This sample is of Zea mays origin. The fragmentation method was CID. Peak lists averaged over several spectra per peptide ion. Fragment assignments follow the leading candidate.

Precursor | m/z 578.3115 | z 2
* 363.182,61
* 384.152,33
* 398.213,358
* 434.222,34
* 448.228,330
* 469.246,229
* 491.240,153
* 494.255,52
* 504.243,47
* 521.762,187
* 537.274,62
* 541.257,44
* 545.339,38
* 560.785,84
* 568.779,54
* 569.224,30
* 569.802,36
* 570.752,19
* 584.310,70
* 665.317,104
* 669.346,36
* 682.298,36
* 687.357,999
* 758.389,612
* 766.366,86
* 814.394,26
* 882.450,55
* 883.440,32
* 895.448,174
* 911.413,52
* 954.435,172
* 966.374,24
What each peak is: y3+ +SEK at 363.182, y4+ +A at 434.222, y5+ +G at 491.240, y7+ +PV at 687.357, y8+ +A at 758.389, y9+ +H at 895.448, y9++ at 448.228, y10++ +F at 521.762, b3+ +LFH at 398.213, b4+ +A at 469.246, y7-H2O+ at 669.346, int PVGASE at 541.257
Peptide: LFHAPVGASEK 0.99
Mods: none | Calculated mass: 1154.6084 Da | Residues whose order the peaks leave open: P5-V6, S9-K11